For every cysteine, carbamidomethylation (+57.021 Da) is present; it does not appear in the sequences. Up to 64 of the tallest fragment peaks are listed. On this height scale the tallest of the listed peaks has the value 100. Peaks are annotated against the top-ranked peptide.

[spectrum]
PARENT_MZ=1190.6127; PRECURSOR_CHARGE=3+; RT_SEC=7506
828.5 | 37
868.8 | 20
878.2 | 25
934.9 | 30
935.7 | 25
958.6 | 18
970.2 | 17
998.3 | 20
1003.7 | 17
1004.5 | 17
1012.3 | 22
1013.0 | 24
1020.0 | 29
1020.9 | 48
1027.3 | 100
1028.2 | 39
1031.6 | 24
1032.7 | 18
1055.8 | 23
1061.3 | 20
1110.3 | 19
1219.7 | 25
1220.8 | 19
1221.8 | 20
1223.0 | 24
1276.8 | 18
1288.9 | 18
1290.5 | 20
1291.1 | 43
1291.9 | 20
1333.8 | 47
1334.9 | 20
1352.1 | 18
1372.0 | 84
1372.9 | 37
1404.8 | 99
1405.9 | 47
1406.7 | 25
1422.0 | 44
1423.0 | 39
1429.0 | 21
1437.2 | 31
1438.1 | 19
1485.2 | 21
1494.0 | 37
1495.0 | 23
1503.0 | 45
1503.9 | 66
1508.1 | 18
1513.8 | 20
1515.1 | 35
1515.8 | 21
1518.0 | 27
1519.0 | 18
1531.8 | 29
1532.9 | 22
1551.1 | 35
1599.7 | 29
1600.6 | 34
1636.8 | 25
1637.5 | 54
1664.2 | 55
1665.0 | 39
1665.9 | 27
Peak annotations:
* 868.8 = y8
* 1031.6 = y9 +Y
* 1219.7 = y11 +GM
* 1333.8 = y12 +N
* 1404.8 = y13 +A
* 1518.0 = y14 +I
* 1020.0 = y19^2+
* 1055.8 = y20^2+ +A
* 1221.8 = y23^2+ +CAT
* 1290.5 = y24^2+ +H
* 1372.0 = y25^2+ +Y
* 1503.0 = y27^2+ +YV
* 828.5 = b8
* 1531.8 = b14
* 958.6 = b18^2+
* 1027.3 = b19^2+ +H
* 1352.1 = b25^2+
* 1437.2 = b27^2+ +GL
* 1599.7 = b30^2+ +ILV
* 1664.2 = b31^2+ +E
* 1513.8 = b14-18
* 1636.8 = y30^2+ or y15-18
* 1032.7 = y9 isotope
* 1220.8 = y11 isotope
* 1334.9 = y12 isotope
* 1405.9 = y13 isotope
* 1519.0 = y14 isotope
* 1532.9 = b14 isotope
Ranking:
  ALNPGLYVYHCATAPVGMHIANGMYGLILVEPK (confidence 0.99)
Modifications: only the fixed ones | Measured neutral mass: 3568.816 Da | Residues whose order the peaks leave open: A1-L6, Y7-V8, C11-T13, P15-M18, G23-M24, G26-L27, I28-V30, P32-K33

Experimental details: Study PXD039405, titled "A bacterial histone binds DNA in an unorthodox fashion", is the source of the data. Sample conditions: organism: Bdellovibrio bacteriovorus; material: cells; extract: sucrose gradient top fraction (soluble cytosolic proteins); method: LTQ Orbitrap Velos, CID, 120 min stepped gradient. The protein sample was treated with trypsin for digestion. Acquired with CID fragmentation. Fragment m/z values are accurate only to about 0.5.